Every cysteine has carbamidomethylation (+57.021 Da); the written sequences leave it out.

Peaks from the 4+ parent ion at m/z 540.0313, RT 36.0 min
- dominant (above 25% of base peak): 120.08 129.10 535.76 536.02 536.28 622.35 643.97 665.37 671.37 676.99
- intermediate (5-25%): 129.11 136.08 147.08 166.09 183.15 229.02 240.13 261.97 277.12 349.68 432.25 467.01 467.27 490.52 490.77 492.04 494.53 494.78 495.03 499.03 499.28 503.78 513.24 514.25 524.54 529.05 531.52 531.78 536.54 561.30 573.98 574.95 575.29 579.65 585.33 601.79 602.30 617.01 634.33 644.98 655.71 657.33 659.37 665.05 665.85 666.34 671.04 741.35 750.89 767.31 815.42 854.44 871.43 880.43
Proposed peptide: KEAAQEAVKLYNNHEIRSG (prob. 90%)
PTMs: none | Elemental formula: C92H149N29O31 | Precursor error: -0.6 ppm | Matched intensity: 11% | Backbone bonds with an ion: 7 of 18 | Species: Homo sapiens
Fragment matches:
432.25: y4
561.30: y5
349.68: y6++
601.79: y10++
665.85: y11++
750.89: y13++
815.42: y14++
657.33: b6
240.13: b2-H2O
854.44: b15-H2O++
129.11: imm R
136.08: imm Y

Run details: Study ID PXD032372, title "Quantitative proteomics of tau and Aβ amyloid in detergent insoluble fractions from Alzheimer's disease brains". The sample comes from Homo sapiens. Sample details: material: frontal cortex; clinical group: Alzheimer's disease. Cleaved with Lys-N. Mass spectrometer Orbitrap Eclipse, fragmentation HCD.